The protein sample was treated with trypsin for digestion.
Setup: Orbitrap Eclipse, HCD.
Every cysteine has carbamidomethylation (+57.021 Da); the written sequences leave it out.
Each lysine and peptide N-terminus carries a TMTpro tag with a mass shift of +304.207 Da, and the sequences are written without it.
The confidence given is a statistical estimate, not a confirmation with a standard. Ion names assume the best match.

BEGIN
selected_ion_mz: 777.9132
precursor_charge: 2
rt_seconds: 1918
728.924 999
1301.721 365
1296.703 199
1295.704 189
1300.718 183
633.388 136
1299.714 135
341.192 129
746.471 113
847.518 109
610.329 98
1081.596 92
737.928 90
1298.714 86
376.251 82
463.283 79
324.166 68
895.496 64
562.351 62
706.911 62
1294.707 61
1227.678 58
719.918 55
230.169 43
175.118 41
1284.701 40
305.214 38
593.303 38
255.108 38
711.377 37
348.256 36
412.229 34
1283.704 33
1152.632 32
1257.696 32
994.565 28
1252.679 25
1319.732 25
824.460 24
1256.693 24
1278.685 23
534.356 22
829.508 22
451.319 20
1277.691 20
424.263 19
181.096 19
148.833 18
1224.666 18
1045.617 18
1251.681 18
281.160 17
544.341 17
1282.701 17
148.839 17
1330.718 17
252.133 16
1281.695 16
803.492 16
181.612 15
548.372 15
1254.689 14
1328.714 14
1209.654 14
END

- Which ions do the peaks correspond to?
  175.118 [y1]; 376.251 [b1]; 463.283 [b2]; 562.351 [b3]; 633.388 [b4]; 746.471 [b5]; 847.518 [b6]; 1045.617 [b8]; 341.192 [y3-H3PO4]; 412.229 [y4-H3PO4]; 610.329 [y6-H3PO4]; 711.377 [y7-H3PO4]; 824.460 [y8-H3PO4]; 895.496 [y9-H3PO4]; 994.565 [y10-H3PO4]; 1081.596 [y11-H3PO4]; 544.341 [b3-H2O]; 829.508 [b6-H2O]; 348.256 [a1]; 534.356 [a3]; 728.924 [p-H3PO4^2]; 305.214 [cleaved tag]

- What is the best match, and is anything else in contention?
  ASVALTPTAPS[Phospho]R, confident, 99%

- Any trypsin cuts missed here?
  No missed sites.

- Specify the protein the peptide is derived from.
  Protein ITPRID2 (ITPRID2, P28290), residues 1151 to 1162.

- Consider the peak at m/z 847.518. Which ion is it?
  The ion b6 accounts for m/z 847.518: the first 6 residues (ASVALT), charge 1+.